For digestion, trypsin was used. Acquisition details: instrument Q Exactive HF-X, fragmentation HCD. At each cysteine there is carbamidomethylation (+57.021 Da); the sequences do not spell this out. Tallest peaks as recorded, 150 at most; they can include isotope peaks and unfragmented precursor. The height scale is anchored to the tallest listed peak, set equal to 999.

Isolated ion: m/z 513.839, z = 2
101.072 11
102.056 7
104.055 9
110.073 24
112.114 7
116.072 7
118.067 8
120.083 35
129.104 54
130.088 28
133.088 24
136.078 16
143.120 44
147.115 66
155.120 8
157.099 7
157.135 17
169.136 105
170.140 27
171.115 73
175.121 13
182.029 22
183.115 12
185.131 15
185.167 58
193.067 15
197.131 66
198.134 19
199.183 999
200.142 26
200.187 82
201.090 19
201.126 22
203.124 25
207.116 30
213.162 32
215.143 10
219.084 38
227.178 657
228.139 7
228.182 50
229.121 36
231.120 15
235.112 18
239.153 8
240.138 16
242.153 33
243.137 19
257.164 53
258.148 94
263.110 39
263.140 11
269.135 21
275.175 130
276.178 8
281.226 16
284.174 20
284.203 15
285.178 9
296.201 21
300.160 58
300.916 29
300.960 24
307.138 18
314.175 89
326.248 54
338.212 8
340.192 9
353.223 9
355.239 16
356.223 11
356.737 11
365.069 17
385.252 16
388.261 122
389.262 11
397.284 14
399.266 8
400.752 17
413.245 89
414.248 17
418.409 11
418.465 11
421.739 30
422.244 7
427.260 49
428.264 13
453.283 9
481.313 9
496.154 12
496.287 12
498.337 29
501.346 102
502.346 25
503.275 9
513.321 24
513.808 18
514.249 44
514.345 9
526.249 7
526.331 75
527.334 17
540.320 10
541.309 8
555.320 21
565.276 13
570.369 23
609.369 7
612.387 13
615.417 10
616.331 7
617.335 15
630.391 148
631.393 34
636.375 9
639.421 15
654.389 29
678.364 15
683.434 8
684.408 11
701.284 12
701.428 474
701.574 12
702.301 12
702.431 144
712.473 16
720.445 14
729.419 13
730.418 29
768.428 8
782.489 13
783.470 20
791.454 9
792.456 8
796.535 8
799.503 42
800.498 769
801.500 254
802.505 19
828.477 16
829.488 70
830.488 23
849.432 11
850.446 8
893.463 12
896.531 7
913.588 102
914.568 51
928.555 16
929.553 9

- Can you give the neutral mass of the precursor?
  Multiplying (m/z − 1.00728) by 2 gives a neutral mass of 1025.663 Da.

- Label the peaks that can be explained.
  - y1, 147.115
- y2, 275.175
- y3, 388.261
- y4, 501.346
- y5, 630.391
- y6, 701.428
- y7, 800.498
- y7++, 400.752
- y8, 913.588
- b2, 227.178
- b3, 326.248
- b4, 397.284
- b5, 526.331
- b6, 639.421
- y1-H2O, 129.104
- y1-NH3, 130.088
- y2-H2O, 257.164
- y2-NH3, 258.148
- y6-NH3, 684.408
- y7-H2O, 782.489
- y7-NH3, 783.470
- a2, 199.183
- a5, 498.337
- internal-VA-CO, 143.120
- internal-VA, 171.115
- internal-LV-CO, 185.167
- internal-AE, 201.090
- internal-LV, 213.162
- internal-EL-CO, 215.143
- internal-LQ, 242.153
- internal-EL, 243.137
- internal-LVA, 284.203
- internal-VAE, 300.160
- internal-AEL, 314.175
- internal-ELL-H2O, 338.212
- internal-LLQ, 355.239
- internal-ELL, 356.223
- internal-LVAE, 413.245
- internal-AELL, 427.260
- Imm-Q, 101.072
- Imm-E, 102.056
- a2 M+1, 200.187
- b2 M+1, 228.182
- y2 M+1, 276.178
- y3 M+1, 389.262
- internal-LVAE M+1, 414.248
- internal-AELL M+1, 428.264
- y4 M+1, 502.346
- b5 M+1, 527.334
- y5 M+1, 631.393
- y6 M+1, 702.431
- y7 M+1, 801.500
- y7 M+2, 802.505

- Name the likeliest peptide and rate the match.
  LLVAELLQK
Assignment confidence: very high, 99%
Alternatives: none close

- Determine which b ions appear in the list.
  b2, b3, b4, b5 and b6.

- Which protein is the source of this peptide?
  Arginine--tRNA ligase (argS, A0AAW9K761, Carnobacterium maltaromaticum), residues 5 to 13.